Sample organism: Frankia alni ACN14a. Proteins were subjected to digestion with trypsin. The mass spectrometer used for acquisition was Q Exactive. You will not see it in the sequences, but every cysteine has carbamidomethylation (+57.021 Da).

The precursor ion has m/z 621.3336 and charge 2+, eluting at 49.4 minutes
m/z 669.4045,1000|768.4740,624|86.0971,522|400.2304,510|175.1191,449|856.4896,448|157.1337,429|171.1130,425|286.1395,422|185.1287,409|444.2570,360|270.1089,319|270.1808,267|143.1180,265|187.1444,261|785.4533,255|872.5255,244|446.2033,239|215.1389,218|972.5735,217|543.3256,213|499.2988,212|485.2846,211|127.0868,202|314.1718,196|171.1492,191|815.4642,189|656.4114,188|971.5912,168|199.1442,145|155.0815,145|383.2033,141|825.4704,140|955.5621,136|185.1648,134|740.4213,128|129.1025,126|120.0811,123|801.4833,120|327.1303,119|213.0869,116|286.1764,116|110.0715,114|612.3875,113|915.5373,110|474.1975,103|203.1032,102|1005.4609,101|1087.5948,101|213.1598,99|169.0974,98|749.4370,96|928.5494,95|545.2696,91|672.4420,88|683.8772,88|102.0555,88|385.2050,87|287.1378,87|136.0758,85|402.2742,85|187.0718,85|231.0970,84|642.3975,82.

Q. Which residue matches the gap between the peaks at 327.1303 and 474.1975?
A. A gap of 147.0672 fits phenylalanine (F), residue mass 147.0684.

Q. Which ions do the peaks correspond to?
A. y1 (175.1191), y4 (400.2304), y5 (499.2988), y6 (612.3875), y7 (669.4045), y8 (768.4740), y9 (915.5373), y11 (1087.5948), b2 (155.0815), b3 (270.1089), b4 (327.1303), b5 (474.1975), y4-NH3 (383.2033), a2 (127.0868), a5 (446.2033), VGL internal (270.1808), immonium L/I (86.0971), immonium F (120.0811)

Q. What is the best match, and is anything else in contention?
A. GPDGFVGLVPAGR
P(correct): 0.99
Likely co-fragmented peptide: ADVVAELVPTAR, 2+, precursor 620.85. Ions: b2 (187.0718), b3 (286.1395), y4 (444.2570), y5 (543.3256), y6 (656.4114), y7 (785.4533), y8 (856.4896), y9 (955.5621)